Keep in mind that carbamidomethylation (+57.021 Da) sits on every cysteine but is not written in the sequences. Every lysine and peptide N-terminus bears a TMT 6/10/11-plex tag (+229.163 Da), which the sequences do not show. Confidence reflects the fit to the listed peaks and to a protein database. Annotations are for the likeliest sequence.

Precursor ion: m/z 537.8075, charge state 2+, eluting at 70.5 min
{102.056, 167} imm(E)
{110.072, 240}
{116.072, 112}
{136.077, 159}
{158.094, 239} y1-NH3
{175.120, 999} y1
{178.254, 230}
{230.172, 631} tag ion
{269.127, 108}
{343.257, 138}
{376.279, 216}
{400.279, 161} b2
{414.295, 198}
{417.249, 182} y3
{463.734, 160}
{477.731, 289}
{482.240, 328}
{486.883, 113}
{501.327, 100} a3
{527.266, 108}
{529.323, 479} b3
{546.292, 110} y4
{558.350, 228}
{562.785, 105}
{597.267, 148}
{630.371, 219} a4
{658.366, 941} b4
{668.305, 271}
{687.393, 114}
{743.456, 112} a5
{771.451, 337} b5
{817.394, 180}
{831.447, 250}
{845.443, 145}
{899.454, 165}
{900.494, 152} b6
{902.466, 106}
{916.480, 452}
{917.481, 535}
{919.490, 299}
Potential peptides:
1. GLQ[Deamidated]ELER 98%
PTMs: deamidation on Q3
Bonds covered: 5 of 6
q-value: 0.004
Source protein: DUF1015 domain-containing protein (Dhaf_4577, B8FWT0)
Position in protein: 355-361

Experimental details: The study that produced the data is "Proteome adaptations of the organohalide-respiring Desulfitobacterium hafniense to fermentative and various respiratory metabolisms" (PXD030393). The sample was obtained from Desulfitobacterium hafniense DCB-2. Experimental condition: strain: DCB-2; material: cells; extract: OFF-Gel peptide fraction; fraction: 01. The peptides come from proteins digested with trypsin. Fragmentation: HCD; instrument: Orbitrap Fusion Lumos.